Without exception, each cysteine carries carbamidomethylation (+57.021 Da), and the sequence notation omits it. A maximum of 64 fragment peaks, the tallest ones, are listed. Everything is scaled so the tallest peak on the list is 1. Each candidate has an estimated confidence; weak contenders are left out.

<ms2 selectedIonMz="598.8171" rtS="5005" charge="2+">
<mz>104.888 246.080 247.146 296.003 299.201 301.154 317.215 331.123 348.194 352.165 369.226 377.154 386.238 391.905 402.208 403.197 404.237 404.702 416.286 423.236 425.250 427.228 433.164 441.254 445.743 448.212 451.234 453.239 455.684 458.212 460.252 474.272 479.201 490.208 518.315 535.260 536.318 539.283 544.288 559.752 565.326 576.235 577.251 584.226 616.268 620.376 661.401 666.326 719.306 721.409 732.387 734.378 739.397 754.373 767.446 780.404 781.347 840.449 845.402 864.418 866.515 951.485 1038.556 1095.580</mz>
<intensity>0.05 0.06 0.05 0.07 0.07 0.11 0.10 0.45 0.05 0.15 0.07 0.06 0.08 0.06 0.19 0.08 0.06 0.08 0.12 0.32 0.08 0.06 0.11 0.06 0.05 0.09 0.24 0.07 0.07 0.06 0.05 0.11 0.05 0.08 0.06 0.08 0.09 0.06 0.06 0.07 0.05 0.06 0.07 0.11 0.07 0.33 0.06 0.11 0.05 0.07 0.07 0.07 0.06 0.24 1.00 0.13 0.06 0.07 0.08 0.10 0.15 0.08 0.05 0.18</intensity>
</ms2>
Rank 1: TGGDVFGFVIGK
P(correct): 99%
Alternative assignments: none close
Mods: none; Precursor mass error: -3.4 ppm; Intensity explained: 43%; Bond coverage: 7 of 11; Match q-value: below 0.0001; Measured neutral mass: 1195.620 Da
Matched peaks:
y3 317.215
b4 331.123
int FGF 352.165
y4 416.286
y8-NH3 2+ 425.250
int VFGF 451.234
y11-H2O 2+ 539.283
b6 577.251
b7-H2O 616.268
y6 620.376
y7 767.446
b8 781.347
y8 866.515
y10 1038.556
y11 1095.580

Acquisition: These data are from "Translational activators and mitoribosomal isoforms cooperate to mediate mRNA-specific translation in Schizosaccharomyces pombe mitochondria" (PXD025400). Sample species: Schizosaccharomyces pombe 927. Recorded for this sample: material: mitochondria; extract: anti-cMyc immunoprecipitate. Proteolysis was carried out with trypsin. Spectra were acquired on timsTOF Pro.